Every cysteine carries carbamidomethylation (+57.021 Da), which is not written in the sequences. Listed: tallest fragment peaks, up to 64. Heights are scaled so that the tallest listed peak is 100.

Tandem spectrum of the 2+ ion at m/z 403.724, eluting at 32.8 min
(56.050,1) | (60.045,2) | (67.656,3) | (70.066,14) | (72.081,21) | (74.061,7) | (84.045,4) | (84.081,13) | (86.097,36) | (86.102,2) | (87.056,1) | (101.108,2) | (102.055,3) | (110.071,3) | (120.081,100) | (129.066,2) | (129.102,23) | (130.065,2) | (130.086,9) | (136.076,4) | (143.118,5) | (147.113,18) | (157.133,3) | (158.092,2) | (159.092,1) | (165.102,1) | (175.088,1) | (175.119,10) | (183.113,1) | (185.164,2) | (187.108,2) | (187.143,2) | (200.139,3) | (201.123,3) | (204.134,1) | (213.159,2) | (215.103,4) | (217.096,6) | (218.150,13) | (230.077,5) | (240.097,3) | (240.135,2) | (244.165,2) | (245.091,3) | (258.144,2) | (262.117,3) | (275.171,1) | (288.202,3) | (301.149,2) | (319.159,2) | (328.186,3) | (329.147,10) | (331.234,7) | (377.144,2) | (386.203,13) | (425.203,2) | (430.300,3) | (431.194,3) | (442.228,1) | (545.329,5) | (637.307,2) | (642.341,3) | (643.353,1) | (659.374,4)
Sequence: FNDVLAK
Match probability: 99%
Modifications: none | Elemental formula: C37H59N9O11 | Theoretical neutral mass: 805.4334 Da | Intensity explained: 72% | Backbone bonds with an ion: 6 of 6 | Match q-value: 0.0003 | Order not shown by the fragments: none
Ions assigned:
72.081: Imm-V
84.081: Imm-K-NH3
86.097: Imm-L/I
87.056: Imm-N
101.108: Imm-K
120.081: Imm-F
129.102: y1-H2O
130.086: y1-NH3
147.113: y1
185.164: internal VL-CO
187.108: internal DV-CO
200.139: y2-H2O
201.123: y2-NH3
213.159: internal VL
215.103: internal DV
218.150: y2
230.077: internal ND
245.091: b2-NH3
262.117: b2
328.186: internal DVL
329.147: internal NDV
331.234: y3
377.144: b3
430.300: y4
442.228: internal NDVL
545.329: y5
642.341: y6-NH3
659.374: y6

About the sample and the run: The digesting enzyme was trypsin. Data were collected with HCD fragmentation on Q Exactive.